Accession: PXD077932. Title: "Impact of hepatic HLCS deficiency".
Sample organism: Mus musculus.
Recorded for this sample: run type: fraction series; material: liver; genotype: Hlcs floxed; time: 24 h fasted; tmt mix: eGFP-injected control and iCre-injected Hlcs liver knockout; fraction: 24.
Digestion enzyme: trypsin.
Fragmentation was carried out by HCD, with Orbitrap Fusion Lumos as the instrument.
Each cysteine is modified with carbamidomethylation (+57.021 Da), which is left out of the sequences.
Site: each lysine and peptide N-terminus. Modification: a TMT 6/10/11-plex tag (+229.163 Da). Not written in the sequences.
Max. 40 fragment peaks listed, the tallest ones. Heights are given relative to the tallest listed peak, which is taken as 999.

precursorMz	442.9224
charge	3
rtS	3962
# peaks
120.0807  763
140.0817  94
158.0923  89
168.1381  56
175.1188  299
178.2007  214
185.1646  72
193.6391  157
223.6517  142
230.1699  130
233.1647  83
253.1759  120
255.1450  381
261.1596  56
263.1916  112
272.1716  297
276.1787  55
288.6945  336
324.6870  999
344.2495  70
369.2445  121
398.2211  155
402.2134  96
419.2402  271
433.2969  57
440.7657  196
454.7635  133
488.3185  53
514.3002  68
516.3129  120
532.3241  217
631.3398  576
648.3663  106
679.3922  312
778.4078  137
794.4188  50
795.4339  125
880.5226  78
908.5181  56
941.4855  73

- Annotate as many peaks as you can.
  imm F = 120.0807, y1-NH3 = 158.0923, y1 = 175.1188, b1++ = 193.6391, intact tag = 230.1699, int. FL-CO = 233.1647, y2-NH3 = 255.1450, int. FL = 261.1596, y2 = 272.1716, b3++ = 324.6870, b4++ = 398.2211, y3-NH3 = 402.2134, y3 = 419.2402, b5++ = 454.7635, b2-NH3 = 516.3129, y4 = 532.3241, b3-NH3 = 631.3398, b3 = 648.3663, y5 = 679.3922, b4-NH3 = 778.4078, y6 = 794.4188, b4 = 795.4339, a5 = 880.5226, b5 = 908.5181, y7 = 941.4855

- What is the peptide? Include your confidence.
  * RFDFLFPR (almost certain)

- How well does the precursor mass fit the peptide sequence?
  theoretical_mz=442.9222; error=+0.5 ppm.